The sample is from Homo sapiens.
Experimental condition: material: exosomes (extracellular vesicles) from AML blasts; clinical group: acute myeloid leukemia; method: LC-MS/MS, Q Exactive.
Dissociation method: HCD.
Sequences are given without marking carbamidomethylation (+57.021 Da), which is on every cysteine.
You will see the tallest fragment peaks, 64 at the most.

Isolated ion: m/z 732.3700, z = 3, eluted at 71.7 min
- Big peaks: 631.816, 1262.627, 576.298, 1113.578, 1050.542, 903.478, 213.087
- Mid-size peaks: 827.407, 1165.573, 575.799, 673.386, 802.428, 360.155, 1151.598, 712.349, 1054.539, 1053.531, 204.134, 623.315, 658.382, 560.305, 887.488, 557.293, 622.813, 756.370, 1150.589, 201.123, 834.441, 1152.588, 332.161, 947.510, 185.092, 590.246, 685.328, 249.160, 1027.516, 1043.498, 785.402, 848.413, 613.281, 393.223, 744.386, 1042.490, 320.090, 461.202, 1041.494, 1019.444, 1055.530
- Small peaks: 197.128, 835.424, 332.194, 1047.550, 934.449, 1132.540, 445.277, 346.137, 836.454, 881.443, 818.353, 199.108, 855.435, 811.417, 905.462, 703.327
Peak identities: 204.134 y2, 332.194 y3, 445.277 y4, 560.305 y5, 673.386 y6, 802.428 y7, 903.478 y8, 1050.542 y9, 1165.573 y10, 1262.627 y11, 631.816 y11++, 785.402 y7-NH3, 622.813 y11-H2O++, 185.092 internal PD-CO, 201.123 internal SL, 213.087 internal PD, 360.155 internal PDF, 461.202 internal PDFT, 590.246 internal PDFTE, 703.327 internal PDFTEL, 623.315 y11-H2O++ 13C
Candidates:
1) (carb)-FLDASRSLPDFTELDLQGK, 99%
Modifications: carbamylation on the N-terminus
Molecular formula: C97H151N25O33
Calculated mass: 2194.0906 Da
Explained intensity: 50%
Backbone bonds with an ion: 10 of 18
Source protein: MHC class II regulatory factor RFX1 (RFX1, P22670)
Location: 576-594
Neutral mass: 2194.088 Da
Residues whose order the peaks leave open: F1-L8, G18-K19